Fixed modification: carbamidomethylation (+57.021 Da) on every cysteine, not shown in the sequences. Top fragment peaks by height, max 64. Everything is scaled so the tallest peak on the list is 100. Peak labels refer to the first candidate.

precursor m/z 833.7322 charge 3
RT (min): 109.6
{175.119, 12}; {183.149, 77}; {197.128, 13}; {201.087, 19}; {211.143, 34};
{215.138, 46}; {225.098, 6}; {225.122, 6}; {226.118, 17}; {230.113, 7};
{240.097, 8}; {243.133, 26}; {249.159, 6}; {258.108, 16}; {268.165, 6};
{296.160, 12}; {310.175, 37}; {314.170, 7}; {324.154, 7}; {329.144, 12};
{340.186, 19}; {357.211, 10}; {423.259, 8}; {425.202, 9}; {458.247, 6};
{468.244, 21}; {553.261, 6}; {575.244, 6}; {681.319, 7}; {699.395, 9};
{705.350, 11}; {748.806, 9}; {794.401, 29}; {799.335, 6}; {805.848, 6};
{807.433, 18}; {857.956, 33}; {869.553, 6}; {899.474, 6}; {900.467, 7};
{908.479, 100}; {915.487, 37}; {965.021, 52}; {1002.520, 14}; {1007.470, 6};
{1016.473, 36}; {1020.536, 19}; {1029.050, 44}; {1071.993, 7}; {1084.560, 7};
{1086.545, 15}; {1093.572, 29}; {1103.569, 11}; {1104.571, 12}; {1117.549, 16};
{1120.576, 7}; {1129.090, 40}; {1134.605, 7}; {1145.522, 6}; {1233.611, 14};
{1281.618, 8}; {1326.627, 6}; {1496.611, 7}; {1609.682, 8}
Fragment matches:
mz,ion
310.18,y2
423.26,y3
915.49,y7
458.25,y7^2
1086.55,y9
1233.61,y10
1016.47,y17^2
211.14,b2
340.19,b3
468.24,b4
1007.47,y17-H2O^2
1071.99,y18-NH3^2
183.15,a2
575.24,int(PQFSD)
Call: PIEQPQFSDSHFGNSEYLIYK 0.90
Modifications: none | Precursor error: -0.3 ppm | Bonds covered: 8 of 20 | Source protein: Poly [ADP-ribose] polymerase (PARP3, A0A671UE98) | Position in protein: 510-530 | Observed mass: 2498.175 Da

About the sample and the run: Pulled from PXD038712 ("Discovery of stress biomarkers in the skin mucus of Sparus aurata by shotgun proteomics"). organism=Sparus aurata. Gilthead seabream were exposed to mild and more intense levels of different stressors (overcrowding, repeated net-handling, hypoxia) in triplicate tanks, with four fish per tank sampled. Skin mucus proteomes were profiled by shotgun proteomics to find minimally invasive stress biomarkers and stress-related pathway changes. Digestion enzyme: trypsin. Measured on Q Exactive.